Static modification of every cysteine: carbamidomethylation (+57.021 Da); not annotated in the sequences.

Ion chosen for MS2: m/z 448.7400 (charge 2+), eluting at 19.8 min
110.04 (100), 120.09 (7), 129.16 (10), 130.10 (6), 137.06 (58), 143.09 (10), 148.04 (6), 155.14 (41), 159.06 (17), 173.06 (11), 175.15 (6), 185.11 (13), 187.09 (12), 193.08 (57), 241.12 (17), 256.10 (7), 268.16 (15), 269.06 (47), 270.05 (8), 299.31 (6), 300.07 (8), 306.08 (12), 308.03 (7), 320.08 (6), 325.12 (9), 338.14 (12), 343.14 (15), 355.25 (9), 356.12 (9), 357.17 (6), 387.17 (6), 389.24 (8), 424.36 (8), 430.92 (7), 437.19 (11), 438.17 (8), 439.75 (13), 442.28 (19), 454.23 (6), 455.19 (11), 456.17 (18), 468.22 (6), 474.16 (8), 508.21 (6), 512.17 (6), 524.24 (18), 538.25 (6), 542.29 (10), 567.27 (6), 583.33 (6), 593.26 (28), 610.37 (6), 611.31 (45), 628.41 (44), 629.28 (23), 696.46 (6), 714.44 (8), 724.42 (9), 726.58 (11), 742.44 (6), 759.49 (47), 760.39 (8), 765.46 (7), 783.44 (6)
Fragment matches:
155.14,y1
268.16,y2
355.25,y3
442.28,y4
628.41,y6
759.49,y7
269.06,b2
356.12,b3
455.19,b4
542.29,b5
137.06,y1-H2O
610.37,y6-H2O
338.14,b3-H2O
437.19,b4-H2O
524.24,b5-H2O
724.42,b7-H2O
241.12,a2
611.31,b6-H2O or y6-NH3
439.75,prec-H2O^2
760.39,y7+i
Match: HMSVSSIK(+8.01), 99%
Modifications: a heavy SILAC label on K8
Precursor mass error: -2.5 ppm
Share of listed intensity explained: 45%
Bond coverage: 7 of 7
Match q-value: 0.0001
Taxon: Homo sapiens

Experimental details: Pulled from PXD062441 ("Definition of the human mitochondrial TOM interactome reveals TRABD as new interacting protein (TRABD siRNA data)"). The analysed material came from Homo sapiens. Sample details: strain: HEK293 Flp-In T-REx; material: whole cell lysate; medium: SILAC DMEM high glucose with 10% dialyzed FBS; time: 72 h after siRNA transfection; silac mix: TRABD siRNA versus non-targeting siRNA. Proteolysis was carried out with trypsin. Instrument: Orbitrap Ascend (fragmentation by HCD). Fragment masses are of low resolution, good to about 0.5 m/z.